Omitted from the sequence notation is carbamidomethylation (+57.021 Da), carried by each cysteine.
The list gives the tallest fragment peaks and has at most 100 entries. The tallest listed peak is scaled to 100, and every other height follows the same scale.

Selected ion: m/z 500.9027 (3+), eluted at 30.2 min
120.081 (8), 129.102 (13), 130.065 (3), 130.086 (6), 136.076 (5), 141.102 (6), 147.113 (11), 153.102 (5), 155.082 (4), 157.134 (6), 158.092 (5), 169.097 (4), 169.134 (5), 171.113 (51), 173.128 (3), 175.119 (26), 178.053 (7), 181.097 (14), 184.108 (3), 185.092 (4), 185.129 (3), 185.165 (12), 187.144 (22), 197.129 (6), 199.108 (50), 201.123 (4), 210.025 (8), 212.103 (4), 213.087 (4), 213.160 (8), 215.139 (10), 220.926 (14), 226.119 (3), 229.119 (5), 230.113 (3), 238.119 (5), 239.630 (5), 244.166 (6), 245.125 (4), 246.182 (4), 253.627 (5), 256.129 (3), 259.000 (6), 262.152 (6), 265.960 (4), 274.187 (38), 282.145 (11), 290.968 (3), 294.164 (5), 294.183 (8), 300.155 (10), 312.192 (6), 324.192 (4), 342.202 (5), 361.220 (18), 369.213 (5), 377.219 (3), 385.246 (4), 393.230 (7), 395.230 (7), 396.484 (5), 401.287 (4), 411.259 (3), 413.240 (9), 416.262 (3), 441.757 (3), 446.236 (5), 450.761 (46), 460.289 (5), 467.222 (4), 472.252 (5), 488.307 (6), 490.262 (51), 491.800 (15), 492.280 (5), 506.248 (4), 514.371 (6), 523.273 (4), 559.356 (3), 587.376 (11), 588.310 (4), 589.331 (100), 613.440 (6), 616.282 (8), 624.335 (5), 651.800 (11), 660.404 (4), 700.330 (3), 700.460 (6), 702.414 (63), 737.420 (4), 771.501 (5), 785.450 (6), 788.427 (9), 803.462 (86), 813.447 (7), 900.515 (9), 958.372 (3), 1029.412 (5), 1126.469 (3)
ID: TPAFAESVTEGDVR with a sodium ion in place of a proton (+21.982 Da) (unlocalised)
Chance of being right: 35%
Competing matches: -
Observed mass: 1499.686 Da
Fragment annotation:
- a(2), 171.113
- b(2), 199.108
- y(2), 274.187
- y(1), 175.119
- b(2)-H2O, 181.097
- y(12) 2+, 651.800
- imm. F, 120.081
- y(11) 2+, 616.282
- y(1)-NH3, 158.092
- y(4), 446.236
- y(13) 3+, 467.222
- y(13) 2+, 700.330

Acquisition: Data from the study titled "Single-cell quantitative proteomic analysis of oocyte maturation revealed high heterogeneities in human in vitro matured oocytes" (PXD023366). The specimen is from Homo sapiens. Sample conditions: material: oocyte (single cell); time: metaphase II; treatment: in vivo maturation. Cleavage enzyme: trypsin. Fragmentation: HCD; instrument: Q Exactive HF.